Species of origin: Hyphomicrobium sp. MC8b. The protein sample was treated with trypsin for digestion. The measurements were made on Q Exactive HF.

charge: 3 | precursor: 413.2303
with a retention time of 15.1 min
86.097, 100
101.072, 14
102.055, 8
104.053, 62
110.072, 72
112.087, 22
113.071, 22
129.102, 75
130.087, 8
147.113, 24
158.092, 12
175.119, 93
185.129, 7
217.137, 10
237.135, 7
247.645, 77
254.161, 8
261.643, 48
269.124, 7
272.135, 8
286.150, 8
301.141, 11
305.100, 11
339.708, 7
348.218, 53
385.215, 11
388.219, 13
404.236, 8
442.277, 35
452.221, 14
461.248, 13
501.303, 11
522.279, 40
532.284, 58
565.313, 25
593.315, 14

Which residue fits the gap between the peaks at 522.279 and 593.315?
The separation is 71.036, consistent with alanine (A) at residue mass 71.037.

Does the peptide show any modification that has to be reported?
Negative.

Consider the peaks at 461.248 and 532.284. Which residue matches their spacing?
For a gap of 71.036, the match is alanine (A), with residue mass 71.037.

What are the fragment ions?
175.119 (y1 +R), 461.248 (y4 +SAQ), 532.284 (y5 +A), 272.135 (b2 +DR), 522.279 (b4 +IH), 261.643 (b4^2), 593.315 (b5 +A), 158.092 (y1-NH3), 286.150 (y2-NH3), 185.129 (int(AI)), 86.097 (L/I immonium), 101.072 (Q immonium), 110.072 (H immonium), 112.087 (R-NH3 immonium)

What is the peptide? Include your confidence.
  DRIHAIASAQR (secure, 99%)

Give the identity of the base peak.
m/z 86.097 is labelled L/I immonium, which refers to the immonium ion of leucine or isoleucine.

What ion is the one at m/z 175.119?
At m/z 175.119: y1, corresponding to the last residue (R), charge 1+.